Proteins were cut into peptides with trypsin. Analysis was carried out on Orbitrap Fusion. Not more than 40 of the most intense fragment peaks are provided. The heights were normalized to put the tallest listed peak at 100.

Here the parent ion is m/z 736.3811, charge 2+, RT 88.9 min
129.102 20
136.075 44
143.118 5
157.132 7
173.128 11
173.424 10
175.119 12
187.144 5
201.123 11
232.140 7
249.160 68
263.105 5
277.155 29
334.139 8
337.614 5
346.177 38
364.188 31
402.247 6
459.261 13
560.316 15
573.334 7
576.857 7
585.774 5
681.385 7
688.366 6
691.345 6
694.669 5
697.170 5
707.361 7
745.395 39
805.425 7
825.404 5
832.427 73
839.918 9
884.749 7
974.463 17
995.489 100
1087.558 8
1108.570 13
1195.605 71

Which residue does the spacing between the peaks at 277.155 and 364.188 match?
They sit 87.033 apart, and that matches serine (S) (residue mass 87.032).

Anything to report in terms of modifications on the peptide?
The answer is no.

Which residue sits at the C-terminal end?
R (arginine).

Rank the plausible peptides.
* YISIYSGQASGLGR | 99%

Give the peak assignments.
995.489: y10, 832.427: y9, 1195.605: y12, 249.160: a2, 136.075: immonium Y, 745.395: y8, 346.177: b3-H2O, 364.188: b3, 277.155: b2, 560.316: y6, 459.261: b4-H2O, 1108.570: y11, 175.119: y1, 173.128: internal-IS-CO, 201.123: internal-IS, 232.140: y2, 688.366: y7, 402.247: y4